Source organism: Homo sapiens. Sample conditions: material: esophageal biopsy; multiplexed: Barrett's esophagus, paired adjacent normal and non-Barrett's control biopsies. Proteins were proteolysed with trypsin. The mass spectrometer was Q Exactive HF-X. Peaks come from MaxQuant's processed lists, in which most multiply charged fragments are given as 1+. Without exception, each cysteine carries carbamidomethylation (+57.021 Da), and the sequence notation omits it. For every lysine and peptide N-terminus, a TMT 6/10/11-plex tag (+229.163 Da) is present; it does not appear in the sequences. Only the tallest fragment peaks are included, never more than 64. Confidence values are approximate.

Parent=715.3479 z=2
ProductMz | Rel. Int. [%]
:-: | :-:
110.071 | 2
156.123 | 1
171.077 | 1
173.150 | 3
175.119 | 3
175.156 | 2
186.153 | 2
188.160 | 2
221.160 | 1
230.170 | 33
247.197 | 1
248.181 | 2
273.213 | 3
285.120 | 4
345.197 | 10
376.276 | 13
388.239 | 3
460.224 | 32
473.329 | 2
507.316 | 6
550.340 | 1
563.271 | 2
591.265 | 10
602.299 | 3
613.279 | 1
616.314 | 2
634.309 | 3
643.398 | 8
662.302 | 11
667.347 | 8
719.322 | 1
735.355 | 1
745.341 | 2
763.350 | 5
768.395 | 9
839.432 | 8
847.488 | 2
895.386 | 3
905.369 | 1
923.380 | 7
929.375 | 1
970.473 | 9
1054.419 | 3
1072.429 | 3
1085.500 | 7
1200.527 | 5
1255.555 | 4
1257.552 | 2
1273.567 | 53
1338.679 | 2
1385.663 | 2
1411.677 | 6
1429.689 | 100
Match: DDMATCMK - 0.99
Formula: C52[13C]8H102N12[15N]2O19S3; Error: -0.3 ppm; Intensity explained: 69%; Backbone bonds with an ion: 7 of 7; Protein match: 14-3-3 protein theta (YWHAQ, P27348); Residues: 20-27; Protein's organism: Homo sapiens; Precursor neutral mass: 1428.681 Da; Specificity: one end was not made by the enzyme; Residues whose order the peaks leave open: none
Assignments: p 1429.69; tag ion 230.17; b(2) 460.22; y(1) 376.28; b(4) 662.30; b(3) 591.27; b(1) 345.20; y(6) 970.47; y(4) 768.40; y(5) 839.43; y(3) 667.35; b(6) 923.38; y(7) 1085.50; y(2) 507.32; b(5) 763.35; a(6) 895.39; b(7) 1054.42; a(4) 634.31; b(5)-H2O 745.34; a(3) 563.27; a(5) 735.36; b(6)-H2O 905.37